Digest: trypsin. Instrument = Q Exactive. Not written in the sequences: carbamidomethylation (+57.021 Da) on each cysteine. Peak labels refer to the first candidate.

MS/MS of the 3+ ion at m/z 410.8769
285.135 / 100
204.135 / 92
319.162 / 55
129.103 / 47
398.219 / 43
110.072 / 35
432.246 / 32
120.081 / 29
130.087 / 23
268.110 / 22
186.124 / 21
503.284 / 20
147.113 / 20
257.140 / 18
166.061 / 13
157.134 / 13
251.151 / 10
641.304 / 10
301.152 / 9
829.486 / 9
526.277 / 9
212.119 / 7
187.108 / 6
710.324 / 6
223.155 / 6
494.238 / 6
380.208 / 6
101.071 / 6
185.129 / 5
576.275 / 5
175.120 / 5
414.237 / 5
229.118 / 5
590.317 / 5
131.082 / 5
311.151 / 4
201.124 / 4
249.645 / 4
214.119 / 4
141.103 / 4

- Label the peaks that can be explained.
  147.11 y1 +K; 204.14 y2 +G; 319.16 y3 +D; 432.25 y4 +L; 503.28 y5 +A; 590.32 y6 +S; 285.14 b2 +FH; 398.22 b3 +L; 526.28 b4 +Q; 641.30 b5 +D; 129.10 y1-H2O; 130.09 y1-NH3; 186.12 y2-H2O; 187.11 y2-NH3; 301.15 y3-H2O; 414.24 y4-H2O; 380.21 b3-H2O; 710.32 b6-H2O; 257.14 a2; 157.13 AL-CO internal; 185.13 AL internal; 201.12 LD-CO internal; 223.16 HL-CO internal; 229.12 LD internal; 251.15 HL internal; 494.24 HLQD internal; 101.07 immonium Q; 110.07 immonium H; 120.08 immonium F

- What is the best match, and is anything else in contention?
  FHLQDSALDGK
Confidence in the match: 99%

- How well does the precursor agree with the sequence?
  The m/z should be 410.8753 in theory, so the error is +3.9 ppm.

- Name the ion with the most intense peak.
  Peak m/z 285.135 -> b2: the first 2 residues (FH), charge 1+.